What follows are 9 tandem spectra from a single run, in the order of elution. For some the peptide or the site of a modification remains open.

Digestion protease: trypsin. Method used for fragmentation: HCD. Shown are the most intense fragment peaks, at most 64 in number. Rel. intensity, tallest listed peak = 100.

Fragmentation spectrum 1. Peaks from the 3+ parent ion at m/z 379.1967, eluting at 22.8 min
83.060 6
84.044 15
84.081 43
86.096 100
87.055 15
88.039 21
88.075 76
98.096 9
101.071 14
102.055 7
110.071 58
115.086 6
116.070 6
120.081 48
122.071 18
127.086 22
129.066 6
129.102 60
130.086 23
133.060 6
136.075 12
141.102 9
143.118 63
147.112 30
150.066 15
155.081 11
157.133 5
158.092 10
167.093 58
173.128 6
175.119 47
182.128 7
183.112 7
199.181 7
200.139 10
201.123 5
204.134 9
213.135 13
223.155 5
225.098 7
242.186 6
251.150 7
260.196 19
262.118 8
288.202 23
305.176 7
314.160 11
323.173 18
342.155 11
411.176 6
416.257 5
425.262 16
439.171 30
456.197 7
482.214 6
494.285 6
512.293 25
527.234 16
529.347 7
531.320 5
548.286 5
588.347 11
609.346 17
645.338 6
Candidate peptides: {"(+57.02)-HFNAPSHIR": "low, 55%", "H(+57.02)FNAPSHIR": "very low, 15%"}
Explained peaks (best match): imm(L/I) (86.096), imm(H) (110.071), a1 (167.093), imm(F) (120.081), y1 (175.119), b3-NH3 (439.171), y4 (512.293), y2 (288.202), y5 (609.346), b4 (527.234), y3 (425.262), imm(N) (87.055), y3++ (213.135), b2 (342.155), a2 (314.160), y1-NH3 (158.092), internal FN (262.118), y5++ (305.176), internal HI (251.150), b3 (456.197), internal SH (225.098), y4-H2O (494.285), internal HI-CO (223.155)

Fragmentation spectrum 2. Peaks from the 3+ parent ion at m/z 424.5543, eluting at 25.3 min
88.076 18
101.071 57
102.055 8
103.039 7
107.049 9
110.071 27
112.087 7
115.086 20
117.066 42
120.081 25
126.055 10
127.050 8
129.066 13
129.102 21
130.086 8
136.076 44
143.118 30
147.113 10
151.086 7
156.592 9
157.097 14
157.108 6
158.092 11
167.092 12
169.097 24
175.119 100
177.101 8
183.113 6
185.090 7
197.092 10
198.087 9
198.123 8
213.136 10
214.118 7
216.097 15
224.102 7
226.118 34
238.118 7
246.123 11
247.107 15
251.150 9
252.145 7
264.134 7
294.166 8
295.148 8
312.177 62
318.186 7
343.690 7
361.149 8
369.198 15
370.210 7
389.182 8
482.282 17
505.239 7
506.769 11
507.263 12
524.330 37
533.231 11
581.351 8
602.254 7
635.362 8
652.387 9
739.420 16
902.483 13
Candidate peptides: {"(+57.02)-SPQYSQVIHR": "medium, 75%"}
Explained peaks: y1 (175.119), y2 (312.177), imm(Q) (101.071), imm(Y) (136.076), a1 (117.066), y4 (524.330), internal PQ (226.118), imm(H) (110.071), y6 (739.420), internal SQ (216.097), y7 (902.483), y8-NH3++ (507.263), b4 (533.231), y8-H2O++ (506.769), y1-NH3 (158.092), y3++ (213.136), internal IH (251.150), y2++ (156.592), y5 (652.387), internal SQ-H2O (198.087), internal PQY (389.182), y5-NH3 (635.362), internal PQ-CO (198.123), y2-H2O (294.166), y2-NH3 (295.148), b5-H2O (602.254), b2-H2O (224.102), a2 (214.118), imm(R-NH3) (112.087), y5-NH3++ (318.186), y6++ (370.210), a4 (505.239), y1-H2O (157.108)

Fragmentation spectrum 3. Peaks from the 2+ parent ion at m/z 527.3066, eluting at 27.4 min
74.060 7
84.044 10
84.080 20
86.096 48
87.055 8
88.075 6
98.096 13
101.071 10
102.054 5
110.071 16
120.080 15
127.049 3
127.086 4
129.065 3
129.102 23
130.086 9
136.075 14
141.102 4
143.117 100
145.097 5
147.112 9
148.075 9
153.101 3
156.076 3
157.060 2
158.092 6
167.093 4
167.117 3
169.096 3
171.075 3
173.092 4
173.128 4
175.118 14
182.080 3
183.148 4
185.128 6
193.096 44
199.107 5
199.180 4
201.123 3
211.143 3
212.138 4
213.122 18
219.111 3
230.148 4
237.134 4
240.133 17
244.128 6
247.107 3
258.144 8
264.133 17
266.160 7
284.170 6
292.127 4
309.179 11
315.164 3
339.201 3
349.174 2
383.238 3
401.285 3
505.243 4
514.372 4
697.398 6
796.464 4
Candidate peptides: {"(+57.02)-LSVSQVVHK": "medium, 70%"}
Explained peaks: a1 (143.117), imm(L/I) (86.096), y1-H2O (129.102), imm(K-NH3) (84.080), b2-H2O (240.133), imm(H) (110.071), imm(Q) (101.071), imm(Q-NH3) (84.044), y1-NH3 (130.086), y1 (147.112), b2 (258.144), y2-H2O (266.160), y2 (284.170), y6 (697.398), a2 (230.148), y7 (796.464), b3-H2O (339.201), y3 (383.238), internal VSQ (315.164)

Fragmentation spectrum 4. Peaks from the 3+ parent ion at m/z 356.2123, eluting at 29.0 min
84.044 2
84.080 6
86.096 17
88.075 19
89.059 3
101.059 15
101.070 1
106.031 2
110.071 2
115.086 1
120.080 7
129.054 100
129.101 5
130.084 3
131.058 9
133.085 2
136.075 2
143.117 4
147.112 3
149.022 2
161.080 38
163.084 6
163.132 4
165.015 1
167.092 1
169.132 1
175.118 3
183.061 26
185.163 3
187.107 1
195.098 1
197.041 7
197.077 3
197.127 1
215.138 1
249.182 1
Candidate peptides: unknown

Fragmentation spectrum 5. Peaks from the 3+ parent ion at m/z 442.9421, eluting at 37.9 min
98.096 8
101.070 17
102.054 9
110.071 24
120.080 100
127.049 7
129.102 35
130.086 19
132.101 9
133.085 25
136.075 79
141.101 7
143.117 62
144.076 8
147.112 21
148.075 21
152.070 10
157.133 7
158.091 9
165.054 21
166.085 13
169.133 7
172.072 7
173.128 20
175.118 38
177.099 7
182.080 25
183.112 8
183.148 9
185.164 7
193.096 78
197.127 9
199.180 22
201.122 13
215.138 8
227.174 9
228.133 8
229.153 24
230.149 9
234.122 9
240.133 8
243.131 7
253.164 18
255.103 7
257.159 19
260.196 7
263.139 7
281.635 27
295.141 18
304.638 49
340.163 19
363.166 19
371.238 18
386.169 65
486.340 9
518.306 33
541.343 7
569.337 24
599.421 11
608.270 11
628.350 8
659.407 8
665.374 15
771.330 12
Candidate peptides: {"(+57.02)-LRLEVTVQALK": "very low, 15%", "LRLE(+57.02)VTVQALK": "very low, 10%"}
Explained peaks (best match): a1 (143.117), y1-H2O (129.102), b4 (569.337), y1 (147.112), y1-NH3 (130.086), imm(Q) (101.070), imm(E) (102.054), y4++ (230.149), y6 (659.407), a4 (541.343), y2 (260.196)

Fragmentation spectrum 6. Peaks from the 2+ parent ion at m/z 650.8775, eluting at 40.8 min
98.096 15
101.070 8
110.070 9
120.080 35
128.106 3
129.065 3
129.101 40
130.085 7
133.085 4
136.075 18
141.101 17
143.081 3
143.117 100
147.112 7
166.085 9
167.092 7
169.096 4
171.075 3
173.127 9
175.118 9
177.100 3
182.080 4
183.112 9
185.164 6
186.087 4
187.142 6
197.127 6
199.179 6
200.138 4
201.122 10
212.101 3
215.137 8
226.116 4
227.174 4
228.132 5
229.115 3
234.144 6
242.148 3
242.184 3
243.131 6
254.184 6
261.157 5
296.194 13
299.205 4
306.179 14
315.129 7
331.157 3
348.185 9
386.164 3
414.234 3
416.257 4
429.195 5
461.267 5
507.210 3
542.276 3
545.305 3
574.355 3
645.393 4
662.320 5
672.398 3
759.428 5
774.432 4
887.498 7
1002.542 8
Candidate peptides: {"(+57.02)-LKDLEALLNSK": "medium, 75%"}
Explained peaks: a1 (143.117), y1-H2O (129.101), y3 (348.185), y9 (1002.542), y1 (147.112), y1-NH3 (130.085), y2 (234.144), y4 (461.267), internal DLEA (429.195), b2 (299.205), y6 (645.393), y7 (774.432), b3 (414.234), y3-NH3 (331.157), y5 (574.355)

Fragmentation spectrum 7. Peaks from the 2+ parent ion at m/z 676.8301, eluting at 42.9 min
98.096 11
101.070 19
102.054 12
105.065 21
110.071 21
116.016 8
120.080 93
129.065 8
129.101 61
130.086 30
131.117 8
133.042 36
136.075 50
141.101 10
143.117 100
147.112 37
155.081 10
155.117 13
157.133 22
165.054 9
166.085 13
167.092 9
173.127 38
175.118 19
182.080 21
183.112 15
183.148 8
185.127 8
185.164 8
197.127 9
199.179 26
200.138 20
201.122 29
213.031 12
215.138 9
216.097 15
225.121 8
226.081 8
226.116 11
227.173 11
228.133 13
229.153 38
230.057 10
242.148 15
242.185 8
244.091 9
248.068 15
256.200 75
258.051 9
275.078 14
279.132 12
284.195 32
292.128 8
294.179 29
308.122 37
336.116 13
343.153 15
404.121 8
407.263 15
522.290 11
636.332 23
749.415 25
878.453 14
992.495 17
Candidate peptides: {"ISC(+57.02)NELNDLFK": "high, 99%"}
Calculated mass: 1351.6442 Da
Explained peaks: imm(F) (120.080), y1-H2O (129.101), a2 (173.127), y1 (147.112), imm(C(cam)) (133.042), y1-NH3 (130.086), b2 (201.122), y2 (294.179), y6 (749.415), y5 (636.332), y8 (992.495), y3 (407.263), b2-H2O (183.112), y7 (878.453), imm(E) (102.054), y4 (522.290), internal C(+57.02)NE (404.121)

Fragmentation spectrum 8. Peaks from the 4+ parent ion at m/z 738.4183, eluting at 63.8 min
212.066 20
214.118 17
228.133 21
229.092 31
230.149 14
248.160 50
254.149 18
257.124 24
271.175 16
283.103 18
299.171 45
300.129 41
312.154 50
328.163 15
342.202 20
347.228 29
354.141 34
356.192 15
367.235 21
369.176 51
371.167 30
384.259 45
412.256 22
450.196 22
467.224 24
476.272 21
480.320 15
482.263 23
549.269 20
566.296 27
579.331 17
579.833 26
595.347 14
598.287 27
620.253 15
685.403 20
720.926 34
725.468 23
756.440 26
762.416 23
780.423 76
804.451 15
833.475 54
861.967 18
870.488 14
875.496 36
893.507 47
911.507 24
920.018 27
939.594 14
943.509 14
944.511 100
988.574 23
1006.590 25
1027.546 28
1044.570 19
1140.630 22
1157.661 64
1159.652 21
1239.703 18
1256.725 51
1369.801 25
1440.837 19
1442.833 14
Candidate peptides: no confident match

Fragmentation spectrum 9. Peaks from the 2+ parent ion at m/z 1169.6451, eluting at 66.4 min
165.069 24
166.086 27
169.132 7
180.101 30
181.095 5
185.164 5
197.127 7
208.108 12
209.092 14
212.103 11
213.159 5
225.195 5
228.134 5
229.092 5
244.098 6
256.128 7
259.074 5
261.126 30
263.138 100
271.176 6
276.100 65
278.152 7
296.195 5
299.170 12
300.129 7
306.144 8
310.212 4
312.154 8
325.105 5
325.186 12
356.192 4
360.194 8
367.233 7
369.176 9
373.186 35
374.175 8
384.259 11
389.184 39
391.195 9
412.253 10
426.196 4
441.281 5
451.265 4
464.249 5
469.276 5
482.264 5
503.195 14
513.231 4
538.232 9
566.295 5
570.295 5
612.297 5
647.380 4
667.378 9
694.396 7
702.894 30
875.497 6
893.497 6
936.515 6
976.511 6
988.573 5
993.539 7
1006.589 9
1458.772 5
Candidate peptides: {"ALGGIGPVDLLVNNAALVIM(+15.99)QPF": "fairly high, 90%"}
Calculated mass: 2337.2766 Da
Explained peaks: y2 (263.138), internal IM(+15.99)Q (389.184), y3-H2O (373.186), y1 (166.086), b4 (299.170), internal GIGP (325.186), a5 (384.259), b5 (412.253), y4 (538.232), b11 (1006.589), y3 (391.195), internal GPVD (369.176), internal VIM(+15.99) (360.194), internal PVD (312.154), internal IGPV (367.233), internal NNA (300.129), b10 (893.497), b10-H2O (875.497), a4 (271.176), internal LGG (228.134), b11-H2O (988.573), a6 (441.281), b6 (469.276), b8-H2O (647.380), b6-H2O (451.265)